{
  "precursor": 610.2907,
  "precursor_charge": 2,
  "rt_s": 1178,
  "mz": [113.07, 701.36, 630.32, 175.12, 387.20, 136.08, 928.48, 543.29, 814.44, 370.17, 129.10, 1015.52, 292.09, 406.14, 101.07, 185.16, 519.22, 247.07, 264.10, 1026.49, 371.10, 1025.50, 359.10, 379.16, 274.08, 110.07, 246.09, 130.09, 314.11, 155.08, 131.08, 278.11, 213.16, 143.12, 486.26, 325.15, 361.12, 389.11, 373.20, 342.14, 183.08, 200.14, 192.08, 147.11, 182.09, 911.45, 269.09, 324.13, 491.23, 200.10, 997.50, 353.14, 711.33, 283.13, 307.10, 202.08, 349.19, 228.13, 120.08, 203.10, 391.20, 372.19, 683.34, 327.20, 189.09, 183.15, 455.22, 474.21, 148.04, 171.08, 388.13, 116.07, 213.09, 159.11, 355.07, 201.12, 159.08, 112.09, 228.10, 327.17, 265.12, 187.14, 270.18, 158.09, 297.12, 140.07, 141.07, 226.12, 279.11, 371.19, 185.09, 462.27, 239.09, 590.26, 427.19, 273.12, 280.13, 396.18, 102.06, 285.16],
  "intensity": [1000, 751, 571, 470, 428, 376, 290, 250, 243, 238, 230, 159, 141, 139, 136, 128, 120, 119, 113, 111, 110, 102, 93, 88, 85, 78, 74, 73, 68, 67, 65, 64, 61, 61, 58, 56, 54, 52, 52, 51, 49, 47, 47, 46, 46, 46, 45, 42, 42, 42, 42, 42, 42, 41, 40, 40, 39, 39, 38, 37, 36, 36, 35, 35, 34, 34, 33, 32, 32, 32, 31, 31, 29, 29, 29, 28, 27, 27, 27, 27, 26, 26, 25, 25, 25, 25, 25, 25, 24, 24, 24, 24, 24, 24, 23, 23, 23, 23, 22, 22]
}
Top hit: (cam)-M(ox)SNLASGVPDR (confidence 90%)
Explained intensity: 51% | Backbone bonds with an ion: 9 of 10 | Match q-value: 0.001 | Measured neutral mass: 1218.567 Da
Assigned peaks: immonium R-NH3 (112.09), internal AS-CO (131.08), internal AS-H2O (141.07), y1-NH3 (158.09), internal AS (159.08), y1 (175.12), internal PD-CO (185.09), internal NL-CO (200.14), internal SN (202.08), internal PD (213.09), b2-CH4SO (228.10), internal NL (228.13), a2 (264.10), y2-NH3 (273.12), b2-H2O (274.08), b2 (292.09), b3-CH4SO (342.14), y3-NH3 (370.17), y3 (387.20), b3-H2O (388.13), b3-NH3 (389.11), b3 (406.14), b4-CH4SO (455.22), y4 (486.26), a4 (491.23), b4 (519.22), y5 (543.29), b5 (590.26), y6 (630.32), y7-H2O (683.34), y7 (701.36), y8 (814.44), y9-NH3 (911.45), y9 (928.48), y10-H2O (997.50), y10 (1015.52)

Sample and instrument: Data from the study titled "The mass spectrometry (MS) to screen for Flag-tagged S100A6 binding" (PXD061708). The biological material was derived from Homo sapiens. The proteins had been digested by trypsin. Setup: Q Exactive, HCD.